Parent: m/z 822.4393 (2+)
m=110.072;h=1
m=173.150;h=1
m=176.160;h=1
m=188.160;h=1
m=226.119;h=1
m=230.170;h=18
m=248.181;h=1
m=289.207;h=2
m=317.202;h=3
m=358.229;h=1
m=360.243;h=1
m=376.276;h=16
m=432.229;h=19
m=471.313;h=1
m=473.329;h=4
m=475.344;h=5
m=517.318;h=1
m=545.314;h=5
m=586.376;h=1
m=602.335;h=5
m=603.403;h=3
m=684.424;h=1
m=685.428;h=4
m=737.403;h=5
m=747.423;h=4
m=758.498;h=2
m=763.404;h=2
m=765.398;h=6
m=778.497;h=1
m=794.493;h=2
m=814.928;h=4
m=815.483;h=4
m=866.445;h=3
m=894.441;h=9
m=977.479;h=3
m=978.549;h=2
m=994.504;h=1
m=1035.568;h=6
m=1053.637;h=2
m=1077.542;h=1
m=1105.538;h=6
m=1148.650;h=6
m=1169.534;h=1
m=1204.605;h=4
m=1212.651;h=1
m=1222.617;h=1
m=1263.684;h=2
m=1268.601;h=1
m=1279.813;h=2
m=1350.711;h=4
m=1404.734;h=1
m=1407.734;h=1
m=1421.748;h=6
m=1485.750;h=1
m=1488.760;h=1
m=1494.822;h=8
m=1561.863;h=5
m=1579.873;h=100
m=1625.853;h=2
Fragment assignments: 230.170 is cleaved tag, 289.207 is a1, 317.202 is b1, 376.276 is y1, 432.229 is b2, 475.344 is y2, 517.318 is a3, 545.314 is b3, 586.376 is y3-NH3, 602.335 is b4, 603.403 is y3, 737.403 is a5, 765.398 is b5, 815.483 is y5-CH4SO, 866.445 is a6, 894.441 is b6, 977.479 is b7-CH4SO, 978.549 is y6-CH4SO, 1035.568 is y7-CH4SO, 1105.538 is b8-CH4SO, 1148.650 is y8-CH4SO, 1169.534 is b8, 1204.605 is b9-CH4SO, 1212.651 is y8, 1263.684 is y9-CH4SO, 1268.601 is b9
Assignment: (tmt)-SDLGYEM(ox)QVK(tmt)
How sure: confident, 99%
Other possibilities: none found
Elemental formula: C66[13C]8H120N14[15N]2O23S | Monoisotopic mass: 1642.8642 Da | Error: -0.1 ppm | Share of listed intensity explained: 45% | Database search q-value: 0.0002 | Source protein: Asparagine--tRNA ligase (asnS, P67571)

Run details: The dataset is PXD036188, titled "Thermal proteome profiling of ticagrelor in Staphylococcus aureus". Derived from Staphylococcus aureus. Cells or lysate treated with ticagrelor doses, heated across a temperature range; soluble protein collected, processed by modified SP3, trypsin-digested, TMT-labelled, analysed by shotgun LC-MS/MS on a Q Exactive Orbitrap. Sample details: tmt mix: ticagrelor doses and temperatures (2D thermal proteome profiling). enzyme=trypsin. Data acquired on Q Exactive.